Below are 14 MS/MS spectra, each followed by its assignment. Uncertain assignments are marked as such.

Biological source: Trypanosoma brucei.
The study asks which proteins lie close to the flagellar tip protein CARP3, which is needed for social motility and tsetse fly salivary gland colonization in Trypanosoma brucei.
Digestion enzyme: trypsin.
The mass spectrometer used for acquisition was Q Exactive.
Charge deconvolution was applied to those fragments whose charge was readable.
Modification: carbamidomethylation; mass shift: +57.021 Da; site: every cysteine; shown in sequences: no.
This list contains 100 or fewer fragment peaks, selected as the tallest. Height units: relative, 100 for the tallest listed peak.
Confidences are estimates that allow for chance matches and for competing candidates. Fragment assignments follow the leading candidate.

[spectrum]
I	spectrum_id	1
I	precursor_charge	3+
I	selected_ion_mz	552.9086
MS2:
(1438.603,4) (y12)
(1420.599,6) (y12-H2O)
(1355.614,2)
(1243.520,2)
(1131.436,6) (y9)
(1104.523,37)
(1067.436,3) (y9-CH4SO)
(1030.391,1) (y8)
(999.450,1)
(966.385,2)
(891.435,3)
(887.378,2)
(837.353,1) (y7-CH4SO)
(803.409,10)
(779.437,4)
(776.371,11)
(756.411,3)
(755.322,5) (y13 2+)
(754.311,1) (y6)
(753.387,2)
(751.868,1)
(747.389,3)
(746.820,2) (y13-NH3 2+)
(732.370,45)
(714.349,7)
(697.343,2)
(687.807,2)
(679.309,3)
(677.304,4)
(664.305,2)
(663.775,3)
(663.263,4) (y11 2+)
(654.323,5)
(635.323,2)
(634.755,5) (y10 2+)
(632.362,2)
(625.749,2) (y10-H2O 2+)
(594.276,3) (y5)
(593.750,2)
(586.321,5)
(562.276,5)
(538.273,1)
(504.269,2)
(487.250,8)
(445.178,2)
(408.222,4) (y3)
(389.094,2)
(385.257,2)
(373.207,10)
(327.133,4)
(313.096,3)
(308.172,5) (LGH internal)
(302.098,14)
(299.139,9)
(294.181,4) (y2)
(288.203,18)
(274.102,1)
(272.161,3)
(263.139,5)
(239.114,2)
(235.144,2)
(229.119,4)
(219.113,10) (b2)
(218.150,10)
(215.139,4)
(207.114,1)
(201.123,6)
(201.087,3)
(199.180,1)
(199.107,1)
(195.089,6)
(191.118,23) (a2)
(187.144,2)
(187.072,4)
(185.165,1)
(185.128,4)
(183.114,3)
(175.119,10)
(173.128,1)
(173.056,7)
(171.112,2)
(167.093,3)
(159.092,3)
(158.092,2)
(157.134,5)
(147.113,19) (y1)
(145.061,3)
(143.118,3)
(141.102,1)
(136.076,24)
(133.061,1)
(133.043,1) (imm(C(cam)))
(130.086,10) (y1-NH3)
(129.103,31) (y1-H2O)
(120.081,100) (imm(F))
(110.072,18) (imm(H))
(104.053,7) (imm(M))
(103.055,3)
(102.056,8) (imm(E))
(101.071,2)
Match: FALGHTEM(+15.99)CGENFK (almost certain, 99%)
Formula: C71H105N19O23S2; Order taken from the database: E7-M8, G10-E11

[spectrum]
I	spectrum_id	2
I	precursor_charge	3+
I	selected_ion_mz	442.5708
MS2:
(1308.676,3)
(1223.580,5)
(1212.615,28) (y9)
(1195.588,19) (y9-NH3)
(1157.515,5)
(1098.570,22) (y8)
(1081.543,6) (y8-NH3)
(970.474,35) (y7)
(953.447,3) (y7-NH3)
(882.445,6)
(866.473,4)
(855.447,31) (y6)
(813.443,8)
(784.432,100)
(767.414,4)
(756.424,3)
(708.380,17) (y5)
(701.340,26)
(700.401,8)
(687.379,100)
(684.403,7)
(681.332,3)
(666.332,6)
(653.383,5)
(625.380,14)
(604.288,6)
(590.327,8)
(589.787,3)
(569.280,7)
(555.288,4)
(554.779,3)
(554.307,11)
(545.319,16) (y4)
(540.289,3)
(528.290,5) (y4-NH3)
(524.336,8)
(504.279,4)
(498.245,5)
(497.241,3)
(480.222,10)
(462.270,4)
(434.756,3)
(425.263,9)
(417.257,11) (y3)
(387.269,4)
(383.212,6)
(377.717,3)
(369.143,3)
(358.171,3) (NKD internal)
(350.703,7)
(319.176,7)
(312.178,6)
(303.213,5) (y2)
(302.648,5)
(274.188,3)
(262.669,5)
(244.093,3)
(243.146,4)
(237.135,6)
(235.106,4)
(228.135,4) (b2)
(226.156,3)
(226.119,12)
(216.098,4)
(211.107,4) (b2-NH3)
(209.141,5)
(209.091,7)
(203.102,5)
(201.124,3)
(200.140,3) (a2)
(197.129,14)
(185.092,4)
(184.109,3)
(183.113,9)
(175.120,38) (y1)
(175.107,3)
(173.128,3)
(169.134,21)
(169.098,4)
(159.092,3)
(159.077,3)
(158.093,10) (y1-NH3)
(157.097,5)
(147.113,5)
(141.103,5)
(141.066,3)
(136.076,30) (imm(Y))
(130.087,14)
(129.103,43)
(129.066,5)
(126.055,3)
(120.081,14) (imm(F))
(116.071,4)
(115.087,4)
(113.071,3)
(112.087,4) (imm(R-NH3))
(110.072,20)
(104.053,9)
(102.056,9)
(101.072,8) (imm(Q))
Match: LNKDFYQNKR (almost certain, 99%)
Formula: C59H92N18O17; Order taken from the database: none

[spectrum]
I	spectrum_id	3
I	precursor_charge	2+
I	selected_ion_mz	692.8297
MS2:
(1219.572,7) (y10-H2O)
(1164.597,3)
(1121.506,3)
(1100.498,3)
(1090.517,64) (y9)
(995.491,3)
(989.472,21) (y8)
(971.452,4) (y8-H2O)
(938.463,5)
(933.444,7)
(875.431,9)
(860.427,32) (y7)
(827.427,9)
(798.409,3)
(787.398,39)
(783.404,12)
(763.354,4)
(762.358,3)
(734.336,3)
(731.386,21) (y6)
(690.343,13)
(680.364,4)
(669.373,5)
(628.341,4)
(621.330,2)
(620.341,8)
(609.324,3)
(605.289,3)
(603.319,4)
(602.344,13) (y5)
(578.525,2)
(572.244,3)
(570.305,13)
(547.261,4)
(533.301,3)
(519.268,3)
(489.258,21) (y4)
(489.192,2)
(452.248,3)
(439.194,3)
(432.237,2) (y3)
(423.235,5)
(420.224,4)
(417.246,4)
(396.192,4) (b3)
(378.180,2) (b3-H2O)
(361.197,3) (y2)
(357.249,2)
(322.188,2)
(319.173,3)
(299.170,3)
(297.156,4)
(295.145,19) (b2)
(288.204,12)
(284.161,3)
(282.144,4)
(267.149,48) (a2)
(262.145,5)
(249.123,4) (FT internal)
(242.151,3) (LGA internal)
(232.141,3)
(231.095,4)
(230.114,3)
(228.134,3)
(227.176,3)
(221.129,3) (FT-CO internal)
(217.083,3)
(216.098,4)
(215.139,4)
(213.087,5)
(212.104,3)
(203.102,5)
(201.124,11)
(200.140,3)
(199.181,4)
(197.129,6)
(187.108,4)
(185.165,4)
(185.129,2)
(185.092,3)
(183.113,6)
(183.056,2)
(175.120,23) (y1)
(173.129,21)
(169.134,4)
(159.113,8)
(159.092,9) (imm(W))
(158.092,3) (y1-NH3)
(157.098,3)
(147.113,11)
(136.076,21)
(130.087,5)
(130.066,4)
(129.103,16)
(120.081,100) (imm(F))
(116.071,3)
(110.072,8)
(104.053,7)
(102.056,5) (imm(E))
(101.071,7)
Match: FFTEEELGAWR (almost certain, 99%)
Formula: C65H89N15O19; Order taken from the database: none

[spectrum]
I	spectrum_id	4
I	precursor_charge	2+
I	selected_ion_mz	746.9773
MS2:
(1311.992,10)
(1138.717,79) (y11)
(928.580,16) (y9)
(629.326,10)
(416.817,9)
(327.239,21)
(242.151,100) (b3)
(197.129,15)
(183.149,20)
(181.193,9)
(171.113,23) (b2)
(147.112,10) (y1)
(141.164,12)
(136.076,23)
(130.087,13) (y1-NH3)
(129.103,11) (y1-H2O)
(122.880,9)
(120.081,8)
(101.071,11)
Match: IGALPIGLVTANLLK (highly likely, 90%)
Formula: C70H125N17O18; Order taken from the database: I1-G2, P5-I6, G7-L14

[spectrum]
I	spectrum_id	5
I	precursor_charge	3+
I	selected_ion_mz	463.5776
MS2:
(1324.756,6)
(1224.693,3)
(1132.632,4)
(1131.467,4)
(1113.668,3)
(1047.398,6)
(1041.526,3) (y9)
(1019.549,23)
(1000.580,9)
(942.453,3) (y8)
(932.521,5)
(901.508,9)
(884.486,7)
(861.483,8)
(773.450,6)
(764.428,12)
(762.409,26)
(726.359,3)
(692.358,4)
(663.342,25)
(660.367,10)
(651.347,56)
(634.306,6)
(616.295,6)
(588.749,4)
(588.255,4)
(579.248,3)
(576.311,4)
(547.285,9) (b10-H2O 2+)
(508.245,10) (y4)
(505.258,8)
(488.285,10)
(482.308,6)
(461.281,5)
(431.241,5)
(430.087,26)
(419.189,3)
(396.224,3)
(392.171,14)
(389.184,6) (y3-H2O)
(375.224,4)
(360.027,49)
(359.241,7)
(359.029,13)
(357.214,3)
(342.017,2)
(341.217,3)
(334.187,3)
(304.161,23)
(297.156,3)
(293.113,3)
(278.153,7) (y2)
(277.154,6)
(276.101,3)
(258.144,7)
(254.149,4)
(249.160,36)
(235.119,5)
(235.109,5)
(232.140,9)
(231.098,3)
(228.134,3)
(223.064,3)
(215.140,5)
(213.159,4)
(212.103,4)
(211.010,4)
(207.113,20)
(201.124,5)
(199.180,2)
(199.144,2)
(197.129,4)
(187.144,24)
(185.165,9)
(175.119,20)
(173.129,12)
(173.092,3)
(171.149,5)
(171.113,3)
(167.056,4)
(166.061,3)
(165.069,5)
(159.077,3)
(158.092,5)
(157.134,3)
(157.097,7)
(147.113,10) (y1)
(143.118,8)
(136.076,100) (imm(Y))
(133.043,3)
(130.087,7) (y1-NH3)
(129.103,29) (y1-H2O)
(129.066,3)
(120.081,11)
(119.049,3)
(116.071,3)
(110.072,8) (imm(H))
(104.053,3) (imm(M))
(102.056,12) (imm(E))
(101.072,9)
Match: IPHVYTGLTEMK (highly likely, 90%)
Formula: C63H101N15O18S; Order taken from the database: I1-H3, Y5-L8, T9-E10

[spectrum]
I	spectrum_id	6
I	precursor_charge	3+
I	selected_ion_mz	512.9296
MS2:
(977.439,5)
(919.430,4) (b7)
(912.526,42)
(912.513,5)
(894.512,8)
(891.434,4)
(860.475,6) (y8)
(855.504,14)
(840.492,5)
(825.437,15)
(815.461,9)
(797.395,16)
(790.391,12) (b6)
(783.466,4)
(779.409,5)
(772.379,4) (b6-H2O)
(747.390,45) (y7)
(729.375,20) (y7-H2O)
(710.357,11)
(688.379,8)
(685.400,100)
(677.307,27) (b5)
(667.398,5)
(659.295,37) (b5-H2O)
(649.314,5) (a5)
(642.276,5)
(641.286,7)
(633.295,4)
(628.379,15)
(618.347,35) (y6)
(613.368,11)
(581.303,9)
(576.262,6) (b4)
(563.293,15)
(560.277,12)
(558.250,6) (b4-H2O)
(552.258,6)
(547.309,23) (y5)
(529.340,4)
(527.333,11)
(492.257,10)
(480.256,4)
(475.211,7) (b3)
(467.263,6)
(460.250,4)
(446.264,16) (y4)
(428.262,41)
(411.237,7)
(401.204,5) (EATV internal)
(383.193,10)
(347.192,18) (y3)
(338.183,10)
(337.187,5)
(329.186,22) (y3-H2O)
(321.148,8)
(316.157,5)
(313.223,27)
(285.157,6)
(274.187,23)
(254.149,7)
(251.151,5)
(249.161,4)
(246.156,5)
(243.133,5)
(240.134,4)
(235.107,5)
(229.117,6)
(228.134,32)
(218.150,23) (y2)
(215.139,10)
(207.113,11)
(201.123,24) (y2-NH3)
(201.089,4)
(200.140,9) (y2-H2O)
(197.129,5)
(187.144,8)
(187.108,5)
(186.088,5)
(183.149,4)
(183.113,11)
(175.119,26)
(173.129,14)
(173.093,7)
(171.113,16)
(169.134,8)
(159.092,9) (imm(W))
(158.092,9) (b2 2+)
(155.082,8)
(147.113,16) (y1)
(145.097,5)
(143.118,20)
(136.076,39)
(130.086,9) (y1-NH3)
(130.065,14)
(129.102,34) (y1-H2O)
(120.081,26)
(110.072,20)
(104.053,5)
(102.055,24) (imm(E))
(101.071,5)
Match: KWCTTIEATVEAK (almost certain, 99%)
Formula: C67H109N17O22S; Order taken from the database: K1-W2

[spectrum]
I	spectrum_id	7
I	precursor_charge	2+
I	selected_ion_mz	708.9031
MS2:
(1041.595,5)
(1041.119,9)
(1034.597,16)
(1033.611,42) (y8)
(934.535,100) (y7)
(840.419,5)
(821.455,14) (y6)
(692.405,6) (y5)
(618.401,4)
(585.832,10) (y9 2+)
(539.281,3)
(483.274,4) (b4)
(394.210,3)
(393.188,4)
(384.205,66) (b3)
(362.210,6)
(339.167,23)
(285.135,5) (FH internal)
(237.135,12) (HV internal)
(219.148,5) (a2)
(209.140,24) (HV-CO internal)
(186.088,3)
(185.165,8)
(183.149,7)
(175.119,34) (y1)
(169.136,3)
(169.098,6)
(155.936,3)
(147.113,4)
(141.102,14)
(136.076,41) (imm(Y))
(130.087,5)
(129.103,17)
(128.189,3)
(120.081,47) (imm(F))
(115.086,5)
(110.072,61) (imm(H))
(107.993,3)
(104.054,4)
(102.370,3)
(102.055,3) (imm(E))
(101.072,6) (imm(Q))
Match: VFHVLEYLQLR (almost certain, 99%)
Formula: C68H105N17O16; Order taken from the database: V1-F2, Y7-L10

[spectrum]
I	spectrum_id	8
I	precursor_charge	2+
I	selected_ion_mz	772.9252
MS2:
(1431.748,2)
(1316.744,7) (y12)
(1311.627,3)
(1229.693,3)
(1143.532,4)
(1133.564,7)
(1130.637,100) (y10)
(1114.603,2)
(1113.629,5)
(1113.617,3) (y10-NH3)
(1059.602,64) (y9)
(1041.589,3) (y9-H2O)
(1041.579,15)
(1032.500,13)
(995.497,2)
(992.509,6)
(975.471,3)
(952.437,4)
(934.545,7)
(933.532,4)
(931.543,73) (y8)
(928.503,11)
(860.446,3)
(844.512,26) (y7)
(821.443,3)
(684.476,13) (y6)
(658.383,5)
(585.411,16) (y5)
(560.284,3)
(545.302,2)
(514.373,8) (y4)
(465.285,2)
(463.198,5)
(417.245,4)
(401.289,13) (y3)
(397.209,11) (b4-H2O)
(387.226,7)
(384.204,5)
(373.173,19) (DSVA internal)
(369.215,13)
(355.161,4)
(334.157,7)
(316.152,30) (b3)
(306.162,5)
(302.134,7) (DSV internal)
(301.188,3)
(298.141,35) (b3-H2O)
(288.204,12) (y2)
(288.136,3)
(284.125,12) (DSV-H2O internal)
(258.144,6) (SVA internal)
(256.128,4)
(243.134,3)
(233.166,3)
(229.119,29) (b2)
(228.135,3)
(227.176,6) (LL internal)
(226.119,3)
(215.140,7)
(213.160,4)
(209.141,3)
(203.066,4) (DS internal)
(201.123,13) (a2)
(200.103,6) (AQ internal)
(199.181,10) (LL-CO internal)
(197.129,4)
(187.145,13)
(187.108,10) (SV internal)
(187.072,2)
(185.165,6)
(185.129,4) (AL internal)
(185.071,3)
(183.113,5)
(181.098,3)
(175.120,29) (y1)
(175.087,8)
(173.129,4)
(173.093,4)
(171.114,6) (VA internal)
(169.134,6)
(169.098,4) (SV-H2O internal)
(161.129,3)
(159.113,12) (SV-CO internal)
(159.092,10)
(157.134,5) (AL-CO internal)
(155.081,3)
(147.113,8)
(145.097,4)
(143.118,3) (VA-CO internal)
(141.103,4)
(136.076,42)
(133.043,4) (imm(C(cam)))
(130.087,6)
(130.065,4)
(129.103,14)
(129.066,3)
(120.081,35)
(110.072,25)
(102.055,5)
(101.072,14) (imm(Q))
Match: IDSVAQSCVALLLR (almost certain, 99%)
Formula: C66H117N19O21S; Order taken from the database: I1-D2

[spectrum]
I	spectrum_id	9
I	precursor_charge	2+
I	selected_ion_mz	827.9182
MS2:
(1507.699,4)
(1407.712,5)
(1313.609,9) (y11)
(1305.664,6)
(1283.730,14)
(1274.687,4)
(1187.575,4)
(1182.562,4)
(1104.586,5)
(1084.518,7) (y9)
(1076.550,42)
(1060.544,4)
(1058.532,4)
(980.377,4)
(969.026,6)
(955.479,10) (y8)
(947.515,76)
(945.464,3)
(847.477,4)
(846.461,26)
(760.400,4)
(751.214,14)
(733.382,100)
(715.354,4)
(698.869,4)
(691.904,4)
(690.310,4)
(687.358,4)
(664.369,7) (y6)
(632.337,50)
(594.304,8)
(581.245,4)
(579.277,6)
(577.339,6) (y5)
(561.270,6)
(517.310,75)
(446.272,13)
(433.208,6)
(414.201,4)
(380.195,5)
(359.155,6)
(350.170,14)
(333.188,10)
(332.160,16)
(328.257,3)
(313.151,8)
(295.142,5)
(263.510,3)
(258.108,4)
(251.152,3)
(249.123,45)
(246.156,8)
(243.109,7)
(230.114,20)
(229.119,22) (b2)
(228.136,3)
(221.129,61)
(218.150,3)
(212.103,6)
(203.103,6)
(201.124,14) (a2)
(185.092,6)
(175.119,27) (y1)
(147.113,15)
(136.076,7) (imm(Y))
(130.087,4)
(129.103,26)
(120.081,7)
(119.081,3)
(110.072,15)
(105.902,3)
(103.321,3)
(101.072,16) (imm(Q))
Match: DIITQEQYSSTITR (highly likely, 90%)
Formula: C70H115N19O27; Order taken from the database: D1-I2, T4-Q5, Q7-Y8, S10-T13

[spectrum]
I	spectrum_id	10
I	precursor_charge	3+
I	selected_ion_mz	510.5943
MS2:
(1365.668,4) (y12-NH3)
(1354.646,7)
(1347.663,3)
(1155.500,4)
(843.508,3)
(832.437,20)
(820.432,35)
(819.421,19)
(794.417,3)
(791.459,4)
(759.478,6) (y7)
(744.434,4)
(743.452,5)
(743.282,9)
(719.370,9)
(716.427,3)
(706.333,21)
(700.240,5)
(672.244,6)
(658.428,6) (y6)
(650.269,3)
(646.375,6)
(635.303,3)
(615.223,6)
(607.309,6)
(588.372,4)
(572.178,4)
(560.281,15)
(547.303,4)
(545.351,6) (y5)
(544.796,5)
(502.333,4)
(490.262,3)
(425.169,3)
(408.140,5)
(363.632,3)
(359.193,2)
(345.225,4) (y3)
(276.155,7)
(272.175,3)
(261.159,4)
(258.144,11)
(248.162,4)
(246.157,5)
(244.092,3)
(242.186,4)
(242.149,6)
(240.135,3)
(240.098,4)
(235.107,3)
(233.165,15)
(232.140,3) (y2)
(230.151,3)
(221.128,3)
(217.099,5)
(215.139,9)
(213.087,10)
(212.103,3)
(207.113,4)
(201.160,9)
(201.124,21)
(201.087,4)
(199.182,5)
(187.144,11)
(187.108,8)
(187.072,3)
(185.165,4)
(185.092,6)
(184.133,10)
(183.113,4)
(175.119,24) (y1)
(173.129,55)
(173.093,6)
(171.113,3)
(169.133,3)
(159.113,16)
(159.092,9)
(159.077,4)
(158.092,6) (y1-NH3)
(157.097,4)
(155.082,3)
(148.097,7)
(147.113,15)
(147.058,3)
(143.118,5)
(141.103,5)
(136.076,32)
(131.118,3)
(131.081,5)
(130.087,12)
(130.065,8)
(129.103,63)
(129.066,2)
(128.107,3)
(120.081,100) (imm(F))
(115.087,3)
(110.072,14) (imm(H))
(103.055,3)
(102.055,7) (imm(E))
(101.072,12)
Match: FNEENHTLTVLGR (more likely than not, 80%) / something unlisted (less likely, 20%)

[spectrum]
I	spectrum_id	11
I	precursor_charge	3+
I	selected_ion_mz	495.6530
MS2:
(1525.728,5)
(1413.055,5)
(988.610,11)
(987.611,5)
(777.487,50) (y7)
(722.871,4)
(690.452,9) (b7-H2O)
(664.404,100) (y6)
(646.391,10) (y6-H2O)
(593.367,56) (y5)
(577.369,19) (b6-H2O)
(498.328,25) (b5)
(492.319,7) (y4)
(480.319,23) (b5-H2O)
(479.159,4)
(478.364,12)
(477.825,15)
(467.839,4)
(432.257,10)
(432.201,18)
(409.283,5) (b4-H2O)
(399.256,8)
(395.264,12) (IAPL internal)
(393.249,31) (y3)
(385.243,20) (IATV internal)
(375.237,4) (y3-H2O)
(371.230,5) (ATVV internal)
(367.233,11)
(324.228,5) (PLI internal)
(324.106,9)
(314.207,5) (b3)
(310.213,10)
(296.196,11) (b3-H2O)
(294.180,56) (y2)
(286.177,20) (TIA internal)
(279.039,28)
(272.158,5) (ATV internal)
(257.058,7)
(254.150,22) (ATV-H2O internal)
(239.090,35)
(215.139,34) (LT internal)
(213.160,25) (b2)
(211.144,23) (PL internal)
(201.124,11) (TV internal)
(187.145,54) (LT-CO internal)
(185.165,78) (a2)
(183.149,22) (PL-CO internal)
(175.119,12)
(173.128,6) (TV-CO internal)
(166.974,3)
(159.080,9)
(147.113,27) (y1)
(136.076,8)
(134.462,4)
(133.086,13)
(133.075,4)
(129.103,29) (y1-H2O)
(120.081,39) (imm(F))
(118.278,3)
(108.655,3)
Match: VLTIAPLIATVVFK (almost certain, 99%)
Formula: C73H125N15O17; Order taken from the database: V1-L2, I4-A5, P6-L7

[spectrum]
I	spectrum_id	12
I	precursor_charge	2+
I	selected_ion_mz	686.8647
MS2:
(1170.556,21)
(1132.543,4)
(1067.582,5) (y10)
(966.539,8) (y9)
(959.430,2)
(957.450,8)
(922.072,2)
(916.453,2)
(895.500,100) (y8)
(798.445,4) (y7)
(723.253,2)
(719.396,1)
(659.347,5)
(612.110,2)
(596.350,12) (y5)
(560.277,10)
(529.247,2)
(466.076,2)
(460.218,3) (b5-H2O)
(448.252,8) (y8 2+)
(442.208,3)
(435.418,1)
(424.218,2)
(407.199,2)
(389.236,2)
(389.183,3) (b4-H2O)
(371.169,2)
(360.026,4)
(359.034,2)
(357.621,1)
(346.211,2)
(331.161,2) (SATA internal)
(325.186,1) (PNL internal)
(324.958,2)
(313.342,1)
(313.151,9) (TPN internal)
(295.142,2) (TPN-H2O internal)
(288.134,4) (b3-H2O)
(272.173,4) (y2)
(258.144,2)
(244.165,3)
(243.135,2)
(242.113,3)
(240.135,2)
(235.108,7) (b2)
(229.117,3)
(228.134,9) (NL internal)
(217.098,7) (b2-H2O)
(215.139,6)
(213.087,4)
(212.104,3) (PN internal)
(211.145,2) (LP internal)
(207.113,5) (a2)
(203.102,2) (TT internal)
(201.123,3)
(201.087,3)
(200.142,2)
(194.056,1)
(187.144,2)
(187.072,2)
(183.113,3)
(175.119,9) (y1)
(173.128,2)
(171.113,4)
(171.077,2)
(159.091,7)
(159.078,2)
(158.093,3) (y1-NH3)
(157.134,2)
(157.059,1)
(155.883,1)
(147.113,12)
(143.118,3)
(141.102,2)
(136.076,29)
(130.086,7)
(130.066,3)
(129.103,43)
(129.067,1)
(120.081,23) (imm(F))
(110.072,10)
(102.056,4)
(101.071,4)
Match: FSATAPTTPNLPR (almost certain, 99%)
Formula: C61H97N17O19; Order taken from the database: F1-S2, P9-L11

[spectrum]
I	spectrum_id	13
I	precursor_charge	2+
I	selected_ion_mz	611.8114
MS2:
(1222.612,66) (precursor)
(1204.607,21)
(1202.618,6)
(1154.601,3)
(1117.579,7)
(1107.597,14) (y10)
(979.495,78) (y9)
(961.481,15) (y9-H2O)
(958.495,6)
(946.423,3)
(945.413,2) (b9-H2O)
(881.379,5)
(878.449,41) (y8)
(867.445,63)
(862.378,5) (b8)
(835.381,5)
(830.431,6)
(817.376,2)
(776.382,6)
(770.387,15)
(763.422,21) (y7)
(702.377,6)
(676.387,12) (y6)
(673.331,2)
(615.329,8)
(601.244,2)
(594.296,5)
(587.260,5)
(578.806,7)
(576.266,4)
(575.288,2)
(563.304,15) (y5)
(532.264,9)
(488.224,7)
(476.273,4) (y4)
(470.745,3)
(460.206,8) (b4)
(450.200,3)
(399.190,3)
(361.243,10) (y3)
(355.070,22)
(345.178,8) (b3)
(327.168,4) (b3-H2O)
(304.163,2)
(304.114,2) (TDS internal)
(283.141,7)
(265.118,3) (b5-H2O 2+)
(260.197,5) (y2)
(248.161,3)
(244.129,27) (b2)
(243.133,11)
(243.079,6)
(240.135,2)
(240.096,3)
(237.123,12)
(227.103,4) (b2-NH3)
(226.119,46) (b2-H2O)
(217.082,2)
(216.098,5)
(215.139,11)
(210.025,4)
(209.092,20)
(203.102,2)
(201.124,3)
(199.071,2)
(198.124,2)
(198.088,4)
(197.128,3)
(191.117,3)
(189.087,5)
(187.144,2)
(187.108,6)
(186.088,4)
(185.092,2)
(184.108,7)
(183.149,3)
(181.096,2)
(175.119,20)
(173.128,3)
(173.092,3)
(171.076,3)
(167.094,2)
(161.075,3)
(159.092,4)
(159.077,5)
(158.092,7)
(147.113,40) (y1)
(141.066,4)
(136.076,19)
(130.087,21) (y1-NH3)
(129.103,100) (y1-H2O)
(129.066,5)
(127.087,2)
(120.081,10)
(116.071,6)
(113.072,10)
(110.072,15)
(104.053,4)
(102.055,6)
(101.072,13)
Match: DKTDSLSDTLK (almost certain, 99%)
Formula: C50H87N13O22; Order taken from the database: none

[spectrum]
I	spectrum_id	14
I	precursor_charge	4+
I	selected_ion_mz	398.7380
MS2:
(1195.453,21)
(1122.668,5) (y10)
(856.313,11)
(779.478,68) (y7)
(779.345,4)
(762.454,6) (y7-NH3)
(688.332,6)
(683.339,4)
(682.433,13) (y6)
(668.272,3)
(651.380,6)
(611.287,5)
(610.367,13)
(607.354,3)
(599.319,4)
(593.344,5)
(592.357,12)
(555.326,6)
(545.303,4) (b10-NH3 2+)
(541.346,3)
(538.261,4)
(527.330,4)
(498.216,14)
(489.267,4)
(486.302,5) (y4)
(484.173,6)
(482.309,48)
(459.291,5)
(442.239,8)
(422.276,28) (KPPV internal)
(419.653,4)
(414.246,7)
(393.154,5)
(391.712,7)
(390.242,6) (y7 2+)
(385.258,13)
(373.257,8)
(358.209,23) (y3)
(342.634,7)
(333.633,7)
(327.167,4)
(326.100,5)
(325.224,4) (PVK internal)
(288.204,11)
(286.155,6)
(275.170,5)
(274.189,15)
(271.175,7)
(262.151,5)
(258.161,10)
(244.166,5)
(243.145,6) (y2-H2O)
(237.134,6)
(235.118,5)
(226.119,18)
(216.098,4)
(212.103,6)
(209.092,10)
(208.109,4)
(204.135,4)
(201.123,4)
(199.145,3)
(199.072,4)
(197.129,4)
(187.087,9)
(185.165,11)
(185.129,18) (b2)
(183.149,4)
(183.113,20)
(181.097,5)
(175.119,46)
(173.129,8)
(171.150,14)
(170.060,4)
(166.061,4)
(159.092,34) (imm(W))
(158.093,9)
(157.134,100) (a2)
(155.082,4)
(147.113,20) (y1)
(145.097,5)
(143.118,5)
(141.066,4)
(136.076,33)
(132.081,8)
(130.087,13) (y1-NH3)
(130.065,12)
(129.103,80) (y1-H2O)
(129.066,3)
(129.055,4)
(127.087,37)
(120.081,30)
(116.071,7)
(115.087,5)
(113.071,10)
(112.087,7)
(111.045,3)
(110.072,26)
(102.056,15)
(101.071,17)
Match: AIVWTNKPPVKPNK (almost certain, 99%)
Formula: C75H122N20O18; Order taken from the database: A1-I2, V3-W4, T5-K7, P9-V10, P12-N13